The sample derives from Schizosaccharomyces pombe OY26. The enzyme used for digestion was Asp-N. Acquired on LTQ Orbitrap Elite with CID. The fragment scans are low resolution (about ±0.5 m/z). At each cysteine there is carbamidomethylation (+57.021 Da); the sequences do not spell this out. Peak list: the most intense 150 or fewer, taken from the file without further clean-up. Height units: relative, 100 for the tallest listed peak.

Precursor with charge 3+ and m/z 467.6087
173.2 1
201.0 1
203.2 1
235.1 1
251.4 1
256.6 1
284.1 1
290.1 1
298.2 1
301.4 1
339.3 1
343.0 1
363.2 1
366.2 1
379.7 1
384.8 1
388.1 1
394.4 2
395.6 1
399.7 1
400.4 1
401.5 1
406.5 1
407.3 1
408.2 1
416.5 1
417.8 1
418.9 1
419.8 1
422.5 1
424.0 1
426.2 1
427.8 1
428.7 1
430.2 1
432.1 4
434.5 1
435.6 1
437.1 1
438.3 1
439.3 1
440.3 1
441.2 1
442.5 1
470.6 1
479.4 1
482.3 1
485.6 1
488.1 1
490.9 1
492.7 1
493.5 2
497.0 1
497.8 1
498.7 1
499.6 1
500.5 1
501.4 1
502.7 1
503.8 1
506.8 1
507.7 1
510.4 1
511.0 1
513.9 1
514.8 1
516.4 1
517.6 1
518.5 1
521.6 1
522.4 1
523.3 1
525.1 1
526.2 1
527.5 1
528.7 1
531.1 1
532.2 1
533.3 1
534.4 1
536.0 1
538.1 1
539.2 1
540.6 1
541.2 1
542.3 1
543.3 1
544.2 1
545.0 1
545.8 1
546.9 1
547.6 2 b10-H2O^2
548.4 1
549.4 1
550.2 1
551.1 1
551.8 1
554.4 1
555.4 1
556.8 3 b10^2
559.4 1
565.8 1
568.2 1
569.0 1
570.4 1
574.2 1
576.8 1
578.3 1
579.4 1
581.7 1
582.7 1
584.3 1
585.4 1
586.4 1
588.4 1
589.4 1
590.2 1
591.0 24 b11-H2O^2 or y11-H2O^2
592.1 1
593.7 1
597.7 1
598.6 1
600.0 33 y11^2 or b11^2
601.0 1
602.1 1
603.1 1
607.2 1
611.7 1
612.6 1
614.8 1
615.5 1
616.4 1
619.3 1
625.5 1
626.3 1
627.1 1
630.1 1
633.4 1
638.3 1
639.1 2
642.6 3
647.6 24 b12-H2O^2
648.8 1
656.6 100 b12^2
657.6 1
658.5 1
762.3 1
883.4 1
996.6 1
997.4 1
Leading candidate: DSLKGRILEVSLA, 99%
Modifications: none | Elemental formula: C61H109N17O20 | Explained intensity: 73% | Backbone bonds with an ion: 2 of 12 | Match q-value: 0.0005